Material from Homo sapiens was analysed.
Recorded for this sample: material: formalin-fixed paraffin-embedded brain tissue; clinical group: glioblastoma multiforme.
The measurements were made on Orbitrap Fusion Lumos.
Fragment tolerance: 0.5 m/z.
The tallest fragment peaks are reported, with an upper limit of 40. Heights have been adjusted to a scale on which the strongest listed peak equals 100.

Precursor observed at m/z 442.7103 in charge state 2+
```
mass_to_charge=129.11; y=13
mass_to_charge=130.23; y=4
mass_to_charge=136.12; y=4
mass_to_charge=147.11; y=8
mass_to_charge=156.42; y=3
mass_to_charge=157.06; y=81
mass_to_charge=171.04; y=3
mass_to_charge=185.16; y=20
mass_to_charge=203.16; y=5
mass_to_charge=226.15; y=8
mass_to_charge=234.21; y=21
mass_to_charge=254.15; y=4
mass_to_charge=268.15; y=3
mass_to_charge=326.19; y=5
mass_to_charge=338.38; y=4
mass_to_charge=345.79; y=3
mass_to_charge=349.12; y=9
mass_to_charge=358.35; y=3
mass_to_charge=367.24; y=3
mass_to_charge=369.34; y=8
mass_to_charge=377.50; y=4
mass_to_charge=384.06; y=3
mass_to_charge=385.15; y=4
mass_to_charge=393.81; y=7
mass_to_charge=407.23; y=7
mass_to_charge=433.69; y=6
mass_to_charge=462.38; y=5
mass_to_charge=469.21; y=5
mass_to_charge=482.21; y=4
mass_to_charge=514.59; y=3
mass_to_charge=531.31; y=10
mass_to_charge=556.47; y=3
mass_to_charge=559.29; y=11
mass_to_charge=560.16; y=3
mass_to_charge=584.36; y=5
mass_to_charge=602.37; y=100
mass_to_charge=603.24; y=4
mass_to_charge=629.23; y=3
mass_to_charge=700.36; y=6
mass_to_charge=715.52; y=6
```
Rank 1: ALAS[Phospho]IDSK
Certainty: confident, 99%
Alternatives: none
PTMs: phosphorylation on S4 | Molecular formula: C34H62N9O16P | Error: +0.9 ppm | Explained intensity: 71% | Backbone bonds with an ion: 7 of 7 | Source protein: Vinculin (VCL, P18206) | Location: 269-276 | Measured neutral mass: 883.406 Da | Order taken from the database: none
Labelled peaks:
129.11  y1-18
147.11  y1
157.06  a2
185.16  b2
234.21  y2
349.12  y3
407.23  y7^2
462.38  y4
531.31  y5-98
602.37  y6-98
603.24  y6-98 isotope
629.23  y5
700.36  y6
715.52  y7-98